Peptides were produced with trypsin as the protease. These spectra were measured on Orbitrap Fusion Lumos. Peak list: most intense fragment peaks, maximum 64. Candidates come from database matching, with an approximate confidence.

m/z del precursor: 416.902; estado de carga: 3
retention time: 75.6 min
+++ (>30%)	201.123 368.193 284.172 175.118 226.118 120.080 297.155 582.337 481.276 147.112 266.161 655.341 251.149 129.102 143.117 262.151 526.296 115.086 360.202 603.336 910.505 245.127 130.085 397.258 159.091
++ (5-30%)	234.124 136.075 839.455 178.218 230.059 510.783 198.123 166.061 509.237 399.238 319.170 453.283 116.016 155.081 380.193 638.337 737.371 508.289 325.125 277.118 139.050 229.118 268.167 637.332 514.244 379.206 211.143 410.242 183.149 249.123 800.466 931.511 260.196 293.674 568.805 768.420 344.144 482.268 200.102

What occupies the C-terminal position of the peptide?
It is lysine (K).

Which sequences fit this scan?
LPQAALEEIHK, 99%

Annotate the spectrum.
129.102 (y1-18), 130.085 (y1-17), 147.112 (y1), 183.149 (a2), 211.143 (b2), 266.161 (y2-18), 284.172 (y2), 297.155 (internal-PQA), 319.170 (y5-18(2+)), 368.193 (internal-PQAA), 379.206 (y10(3+)), 380.193 (internal-EIH), 397.258 (y3), 410.242 (b4), 453.283 (a5), 481.276 (b5), 508.289 (y4-18), 509.237 (internal-EEIH), 510.783 (y9-18(2+)), 526.296 (y4), 637.332 (y5-18), 655.341 (y5), 768.420 (y6), 839.455 (y7), 910.505 (y8)